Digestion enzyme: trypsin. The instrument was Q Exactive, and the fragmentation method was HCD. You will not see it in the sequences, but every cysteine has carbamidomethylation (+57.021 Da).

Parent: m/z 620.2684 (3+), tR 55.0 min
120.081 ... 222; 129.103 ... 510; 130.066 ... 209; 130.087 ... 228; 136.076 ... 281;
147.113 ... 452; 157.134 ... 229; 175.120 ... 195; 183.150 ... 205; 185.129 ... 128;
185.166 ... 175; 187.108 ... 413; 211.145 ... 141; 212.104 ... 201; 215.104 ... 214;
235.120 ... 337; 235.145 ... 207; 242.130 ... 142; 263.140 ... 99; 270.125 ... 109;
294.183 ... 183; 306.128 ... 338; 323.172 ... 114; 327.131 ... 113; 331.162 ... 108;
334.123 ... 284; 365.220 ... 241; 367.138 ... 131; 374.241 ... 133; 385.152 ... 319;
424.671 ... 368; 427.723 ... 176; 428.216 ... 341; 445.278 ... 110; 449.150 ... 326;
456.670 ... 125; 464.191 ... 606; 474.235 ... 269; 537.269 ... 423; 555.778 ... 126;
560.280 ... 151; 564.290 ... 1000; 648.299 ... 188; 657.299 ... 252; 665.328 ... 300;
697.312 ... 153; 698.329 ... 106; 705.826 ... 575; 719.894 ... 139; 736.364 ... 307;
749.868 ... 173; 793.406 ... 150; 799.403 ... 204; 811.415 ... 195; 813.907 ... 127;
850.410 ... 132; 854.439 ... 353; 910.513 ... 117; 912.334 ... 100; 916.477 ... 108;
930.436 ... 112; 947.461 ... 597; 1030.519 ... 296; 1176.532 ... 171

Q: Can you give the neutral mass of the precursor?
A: Computed: 1857.783 Da. Method: (m/z − 1.00728) × 3.

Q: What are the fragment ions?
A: imm F = 120.081 | y1-H2O = 129.103 | y1-NH3 = 130.087 | y1 = 147.113 | b2-CH4SO = 270.125 | y2 = 294.183 | a2 = 306.128 | int. NDP = 327.131 | b2 = 334.123 | y3 = 365.220 | int. HND = 367.138 | b3-CH4SO = 385.152 | b3 = 449.150 | b7^2+ = 456.670 | int. DPHN = 464.191 | y9^2+ = 474.235 | y5 = 537.269 | y6-NH3 = 648.299 | y12^2+ = 657.299 | y6 = 665.328 | y13-NH3^2+ = 697.312 | y13^2+ = 705.826 | y7 = 736.364 | y8 = 850.410 | b7 = 912.334 | y9-NH3 = 930.436 | y9 = 947.461 | y11 = 1176.532

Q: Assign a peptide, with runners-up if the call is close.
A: M(+15.99)WDPHNDPNAQGDAFK [99%]

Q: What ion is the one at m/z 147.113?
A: The peak at m/z 147.113 is y1: the last residue (K), charge 1+.

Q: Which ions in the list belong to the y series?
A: y1, y2, y3, y5, y6, y7, y8, y9, y11, y12 and y13.